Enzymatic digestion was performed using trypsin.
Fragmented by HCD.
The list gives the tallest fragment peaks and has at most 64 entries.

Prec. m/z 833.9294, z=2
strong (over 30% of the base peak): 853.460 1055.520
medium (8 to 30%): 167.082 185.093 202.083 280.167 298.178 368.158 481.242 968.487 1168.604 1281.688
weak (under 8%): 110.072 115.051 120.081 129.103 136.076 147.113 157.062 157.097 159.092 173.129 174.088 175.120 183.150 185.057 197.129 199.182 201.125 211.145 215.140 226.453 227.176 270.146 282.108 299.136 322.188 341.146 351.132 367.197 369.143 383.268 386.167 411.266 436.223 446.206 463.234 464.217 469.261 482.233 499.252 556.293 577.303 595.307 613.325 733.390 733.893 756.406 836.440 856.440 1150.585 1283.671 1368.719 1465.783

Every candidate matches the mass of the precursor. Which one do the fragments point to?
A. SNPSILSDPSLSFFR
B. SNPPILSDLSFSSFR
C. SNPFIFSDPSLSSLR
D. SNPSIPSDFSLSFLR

A, which is SNPSILSDPSLSFFR.

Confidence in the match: confident
Peak identities:
immonium F 120.081
internal-PS-CO 157.097
internal-PS-H2O 167.082
internal-SI-CO 173.129
a2 174.088
y1 175.120
b2-NH3 185.057
internal-PS 185.093
internal-IL-CO 199.182
internal-SI 201.125
b2 202.083
internal-IL 227.176
internal-PSI-H2O 280.167
b3-NH3 282.108
internal-PSI 298.178
b3 299.136
y2 322.188
b4-H2O 368.158
b4-NH3 369.143
b4 386.167
y3 469.261
b5-H2O 481.242
b5 499.252
y4 556.293
b6-NH3 595.307
internal-PSILSD 613.325
y13(2+) 733.390
y13(2+) isotope 733.893
y6 756.406
y7-NH3 836.440
y7 853.460
y8 968.487
y9 1055.520
y10-H2O 1150.585
y10 1168.604
y11 1281.688
y12 1368.719
y13 1465.783